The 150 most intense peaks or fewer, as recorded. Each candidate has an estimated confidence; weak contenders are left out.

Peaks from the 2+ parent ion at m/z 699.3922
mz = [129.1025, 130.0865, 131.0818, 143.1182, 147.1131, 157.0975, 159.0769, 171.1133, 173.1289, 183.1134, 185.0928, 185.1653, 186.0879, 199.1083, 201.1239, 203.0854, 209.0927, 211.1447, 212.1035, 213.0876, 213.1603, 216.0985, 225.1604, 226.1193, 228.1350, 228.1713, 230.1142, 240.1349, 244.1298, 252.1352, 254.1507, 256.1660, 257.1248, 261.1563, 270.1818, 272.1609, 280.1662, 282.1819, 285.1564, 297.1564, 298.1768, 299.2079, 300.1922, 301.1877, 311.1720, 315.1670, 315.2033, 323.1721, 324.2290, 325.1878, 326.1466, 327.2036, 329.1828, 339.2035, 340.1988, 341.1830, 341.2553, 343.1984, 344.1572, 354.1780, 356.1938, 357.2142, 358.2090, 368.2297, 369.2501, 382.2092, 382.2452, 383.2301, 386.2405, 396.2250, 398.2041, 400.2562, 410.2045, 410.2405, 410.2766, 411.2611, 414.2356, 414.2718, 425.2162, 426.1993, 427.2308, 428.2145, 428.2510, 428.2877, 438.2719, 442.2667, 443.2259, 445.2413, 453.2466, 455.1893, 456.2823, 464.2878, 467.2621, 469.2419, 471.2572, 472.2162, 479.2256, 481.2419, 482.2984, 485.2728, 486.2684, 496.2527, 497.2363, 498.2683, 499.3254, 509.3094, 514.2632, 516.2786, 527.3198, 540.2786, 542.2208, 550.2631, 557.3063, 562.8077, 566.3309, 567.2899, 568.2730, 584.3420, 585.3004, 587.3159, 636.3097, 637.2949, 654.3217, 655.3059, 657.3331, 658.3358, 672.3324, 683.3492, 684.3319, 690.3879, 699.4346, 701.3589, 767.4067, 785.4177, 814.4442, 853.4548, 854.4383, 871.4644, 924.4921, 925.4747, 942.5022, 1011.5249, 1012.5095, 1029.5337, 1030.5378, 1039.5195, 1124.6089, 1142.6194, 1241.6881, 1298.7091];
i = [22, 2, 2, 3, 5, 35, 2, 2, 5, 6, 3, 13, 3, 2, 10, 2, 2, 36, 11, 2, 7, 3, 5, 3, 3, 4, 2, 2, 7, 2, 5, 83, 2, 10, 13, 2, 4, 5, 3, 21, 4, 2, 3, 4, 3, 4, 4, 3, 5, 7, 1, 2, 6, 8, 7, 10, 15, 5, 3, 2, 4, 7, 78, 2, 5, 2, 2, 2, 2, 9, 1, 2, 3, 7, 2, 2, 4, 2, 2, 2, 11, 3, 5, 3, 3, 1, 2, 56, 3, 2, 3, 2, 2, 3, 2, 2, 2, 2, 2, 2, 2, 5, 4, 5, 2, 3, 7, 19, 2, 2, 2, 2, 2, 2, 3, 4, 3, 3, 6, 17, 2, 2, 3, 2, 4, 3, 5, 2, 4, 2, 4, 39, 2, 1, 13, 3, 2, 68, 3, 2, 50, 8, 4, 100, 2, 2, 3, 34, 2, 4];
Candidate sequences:
* VGVLSAGINAASPNK (confident)
Formula: C60H104N18O20 | Calculated monoisotopic mass: 1396.7674 Da | Precursor error: +1.7 ppm | Backbone bonds with an ion: 14 of 14 | Precursor neutral mass: 1396.770 Da
Fragment matches:
mz,ion
129.1025,a2
130.0865,y1-NH3
131.0818,int SA-CO
143.1182,int GI-CO
147.1131,y1
157.0975,b2
159.0769,int SA
171.1133,int GI
173.1289,int LS-CO
183.1134,int LS-H2O
185.0928,int SP
185.1653,int VL-CO
186.0879,int NA
201.1239,int LS
212.1035,int PN
213.1603,int VL
216.0985,int SAG
228.1350,int IN
228.1713,a3
230.1142,int AAS
244.1298,y2-NH3
254.1507,int LSA-H2O
256.1660,b3
257.1248,int NAA
261.1563,y2
270.1818,int GVL
272.1609,int LSA
282.1819,int VLS-H2O
285.1564,int GIN
300.1922,int VLS
329.1828,int LSAG
340.1988,y3-H2O
341.1830,y3-NH3
341.2553,a4
344.1572,int NAAS
356.1938,int AGIN
357.2142,int GVLS
358.2090,y3
369.2501,b4
427.2308,y4-H2O
428.2145,y4-NH3
428.2877,a5
438.2719,b5-H2O
445.2413,y4
456.2823,b5
498.2683,y5-H2O
499.3254,a6
509.3094,b6-H2O
516.2786,y5
527.3198,b6
562.8077,y12-H2O++
566.3309,b7-H2O
584.3420,b7
587.3159,y6
683.3492,y7-H2O
684.3319,y7-NH3
690.3879,precursor-H2O++
701.3589,y7
814.4442,y8
853.4548,y9-H2O
854.4383,y9-NH3
871.4644,y9
924.4921,y10-H2O
925.4747,y10-NH3
942.5022,y10
1011.5249,y11-H2O
1012.5095,y11-NH3
1029.5337,y11
1030.5378,y11 M+1
1124.6089,y12-H2O
1142.6194,y12
1241.6881,y13
1298.7091,y14

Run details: Proteolysis was carried out with trypsin. Fragmentation mode: HCD.